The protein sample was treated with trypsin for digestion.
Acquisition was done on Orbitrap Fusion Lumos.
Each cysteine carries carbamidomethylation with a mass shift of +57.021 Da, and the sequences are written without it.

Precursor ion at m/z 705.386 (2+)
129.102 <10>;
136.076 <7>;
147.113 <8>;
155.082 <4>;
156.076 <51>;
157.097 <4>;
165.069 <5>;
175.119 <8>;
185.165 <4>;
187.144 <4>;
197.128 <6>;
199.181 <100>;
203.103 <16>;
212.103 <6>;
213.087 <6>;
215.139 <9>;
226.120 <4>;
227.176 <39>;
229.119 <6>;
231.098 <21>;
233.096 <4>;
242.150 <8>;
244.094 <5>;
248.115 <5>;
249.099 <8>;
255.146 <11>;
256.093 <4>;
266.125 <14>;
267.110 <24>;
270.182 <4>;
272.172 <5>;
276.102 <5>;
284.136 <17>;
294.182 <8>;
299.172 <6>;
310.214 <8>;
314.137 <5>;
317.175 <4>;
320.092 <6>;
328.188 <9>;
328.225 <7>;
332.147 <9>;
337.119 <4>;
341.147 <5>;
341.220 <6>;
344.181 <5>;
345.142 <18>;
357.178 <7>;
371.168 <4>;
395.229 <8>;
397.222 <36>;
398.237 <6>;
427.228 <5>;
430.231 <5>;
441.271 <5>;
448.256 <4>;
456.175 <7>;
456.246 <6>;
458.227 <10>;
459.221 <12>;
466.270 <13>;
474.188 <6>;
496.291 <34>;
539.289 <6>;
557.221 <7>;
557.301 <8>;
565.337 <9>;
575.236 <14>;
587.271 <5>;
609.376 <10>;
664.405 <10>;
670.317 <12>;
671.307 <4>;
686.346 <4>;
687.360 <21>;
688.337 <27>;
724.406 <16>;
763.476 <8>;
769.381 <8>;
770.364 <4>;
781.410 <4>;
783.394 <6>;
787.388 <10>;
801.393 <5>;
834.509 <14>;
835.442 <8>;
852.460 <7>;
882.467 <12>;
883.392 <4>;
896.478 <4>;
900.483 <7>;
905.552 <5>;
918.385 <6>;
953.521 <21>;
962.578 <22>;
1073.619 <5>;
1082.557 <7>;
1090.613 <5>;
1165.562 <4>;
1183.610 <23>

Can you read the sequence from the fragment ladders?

Precursor m/z 705.386, charge 2+, neutral mass 1408.757 Da.

y series read C-terminus first; origin at water plus a proton (19.018):
y1 156.076: +137.058 = H
y2 284.136: +128.060 = Q
y3 397.222: +113.086 = L/I
y4 496.291: +99.069 = V
y5 609.376: +113.085 = L/I
y6 724.406: +115.030 = D
y7 852.460: +128.054 = Q
y8 953.521: +101.061 = T
y9 1082.557: +129.036 = E
y10 1183.610: +101.053 = T
Between the last y ion and the whole peptide (MH+): 226.15 = possibly L/I + L/I

Stepping through the b ions from the N-terminus, beginning from a proton (1.007):
b2 227.176: +226.169 = possibly L/I + L/I
b3 328.225: +101.049 = T
b? 801.393: +473.168 = an unassigned stretch

So far the sequence reads [226.169 Da]TETQDLVLQH, with masses in place of the unread parts. L is written for L/I.

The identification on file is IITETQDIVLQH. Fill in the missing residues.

II accounts for the 226.169 gap (calc. 226.168).
The peptide's calculated mass is 1408.756 Da.

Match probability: 99%
Explained peaks:
  156.076 y1
  187.144 internal-IT-CO
  197.128 internal-IT-H2O
  199.181 a2
  203.103 internal-TE-CO
  213.087 internal-TE-H2O
  215.139 internal-IT
  227.176 b2
  229.119 internal-DI
  231.098 internal-TE
  242.150 internal-LQ
  244.094 internal-QD
  266.125 y2-H2O
  267.110 y2-NH3
  284.136 y2
  310.214 b3-H2O
  314.137 internal-TET-H2O
  328.188 internal-DIV
  328.225 b3
  332.147 internal-TET
  341.220 internal-VLQ
  344.181 internal-ITE
  345.142 internal-TQD
  357.178 internal-QDI
  397.222 y3
  441.271 internal-DIVL
  456.246 internal-QDIV
  458.227 internal-TQDI
  474.188 internal-ETQD
  496.291 y4
  609.376 y5
  724.406 y6
  783.394 b7-H2O
  801.393 b7
  835.442 y7-NH3
  852.460 y7
  896.478 b8-H2O
  953.521 y8
  1082.557 y9
  1183.610 y10